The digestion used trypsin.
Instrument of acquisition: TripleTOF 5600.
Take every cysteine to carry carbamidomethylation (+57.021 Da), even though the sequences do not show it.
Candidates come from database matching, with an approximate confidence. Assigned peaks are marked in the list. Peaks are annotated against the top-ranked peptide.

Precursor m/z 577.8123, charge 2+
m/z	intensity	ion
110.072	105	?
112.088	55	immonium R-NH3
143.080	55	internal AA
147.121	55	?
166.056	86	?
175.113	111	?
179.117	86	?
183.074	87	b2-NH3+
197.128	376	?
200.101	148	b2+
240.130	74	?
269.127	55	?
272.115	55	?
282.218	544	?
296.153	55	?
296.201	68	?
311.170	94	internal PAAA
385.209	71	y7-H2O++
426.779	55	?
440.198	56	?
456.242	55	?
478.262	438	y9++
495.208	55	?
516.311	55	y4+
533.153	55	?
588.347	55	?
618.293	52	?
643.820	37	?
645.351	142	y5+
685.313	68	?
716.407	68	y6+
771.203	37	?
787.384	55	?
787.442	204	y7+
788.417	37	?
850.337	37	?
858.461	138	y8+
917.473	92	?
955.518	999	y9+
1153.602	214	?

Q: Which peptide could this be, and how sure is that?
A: AQPAAAELVER [99%]

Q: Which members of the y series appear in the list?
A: y4, y5, y6, y7, y8 and y9.

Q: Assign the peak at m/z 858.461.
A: The peak at m/z 858.461 is the ion y8+, which here means the last 8 residues (AAAELVER), charge 1+.

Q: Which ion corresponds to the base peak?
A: Ion: y9+. m/z: 955.518. Corresponds to the last 9 residues (PAAAELVER), charge 1+.

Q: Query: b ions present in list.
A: b2.